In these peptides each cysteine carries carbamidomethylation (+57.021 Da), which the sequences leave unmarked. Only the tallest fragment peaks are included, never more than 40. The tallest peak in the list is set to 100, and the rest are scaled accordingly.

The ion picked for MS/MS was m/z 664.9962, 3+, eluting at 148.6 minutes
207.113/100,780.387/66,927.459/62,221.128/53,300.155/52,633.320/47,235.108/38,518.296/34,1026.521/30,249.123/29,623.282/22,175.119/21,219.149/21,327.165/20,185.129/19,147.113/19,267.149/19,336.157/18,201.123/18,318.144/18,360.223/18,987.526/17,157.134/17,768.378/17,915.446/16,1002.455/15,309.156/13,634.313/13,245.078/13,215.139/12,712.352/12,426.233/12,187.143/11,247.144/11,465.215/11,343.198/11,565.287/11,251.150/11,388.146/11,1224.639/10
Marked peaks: 147.113 = y1 +K, 360.223 = y3 +NV, 518.296 = y5 +SA, 633.320 = y6 +D, 780.387 = y7 +F, 927.459 = y8 +F, 1026.521 = y9 +V, 235.108 = b2 +SF, 336.157 = b3 +T, 343.198 = y3-NH3, 318.144 = b3-H2O, 465.215 = b4-H2O, 623.282 = b6-H2O, 207.113 = a2, 219.149 = internal VF-CO, 221.128 = internal FT-CO, 247.144 = internal VF, 249.123 = internal FT, 309.156 = internal PTQ-H2O, 327.165 = internal PTQ, 388.146 = internal DSAN, 426.233 = internal PTQV
Proposed peptide: SFTFASPTQVFFDSANVK 0.99
Elemental formula: C93H133N21O28
Precursor mass error: +1.9 ppm
Cleavages seen: 9 of 17
Protein match: ATP synthase F(1) complex subunit delta, mitochondrial (Atp5f1d, Q9D3D9)
Location: 39-56
Species: Mus musculus
Stretches of unproven order: S1-F2, F4-Q9, S14-A15, N16-V17

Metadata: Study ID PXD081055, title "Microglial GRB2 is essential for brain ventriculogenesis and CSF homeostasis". Taxonomy: Mus musculus. Experimental condition: material: whole brain; genotype: wild type (Grb2 fl/fl control). The digesting enzyme was trypsin. Tandem mass spectra were obtained on Q Exactive Plus by means of HCD fragmentation.